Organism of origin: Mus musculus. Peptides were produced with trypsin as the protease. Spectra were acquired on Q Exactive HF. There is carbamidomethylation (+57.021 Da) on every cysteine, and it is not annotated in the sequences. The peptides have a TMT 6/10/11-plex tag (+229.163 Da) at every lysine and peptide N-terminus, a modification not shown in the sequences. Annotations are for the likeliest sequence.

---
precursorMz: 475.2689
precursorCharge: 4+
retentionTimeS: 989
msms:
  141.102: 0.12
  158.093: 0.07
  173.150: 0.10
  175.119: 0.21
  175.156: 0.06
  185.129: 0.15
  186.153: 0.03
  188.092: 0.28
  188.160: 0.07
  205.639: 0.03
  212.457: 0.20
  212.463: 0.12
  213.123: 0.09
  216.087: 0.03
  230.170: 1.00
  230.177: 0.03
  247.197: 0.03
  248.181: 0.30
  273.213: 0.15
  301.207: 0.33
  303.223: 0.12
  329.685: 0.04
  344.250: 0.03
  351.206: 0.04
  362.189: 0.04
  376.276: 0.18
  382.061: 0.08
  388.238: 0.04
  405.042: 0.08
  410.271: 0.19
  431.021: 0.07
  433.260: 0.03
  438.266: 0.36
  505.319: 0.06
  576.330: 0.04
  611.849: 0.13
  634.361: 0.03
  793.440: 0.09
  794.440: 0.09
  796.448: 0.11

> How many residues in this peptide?
Residues: 10.

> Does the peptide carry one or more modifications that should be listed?
None.

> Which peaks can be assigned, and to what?
cleaved tag	230.170
b2	438.266
b1	301.207
a2	410.271
y1	376.276
a1	273.213
y6++	611.849
y2	505.319
y5++	576.330
b4-H2O++	329.685
y3	634.361

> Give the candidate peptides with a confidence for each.
1. AHHTACKEEK (near certain, 99%)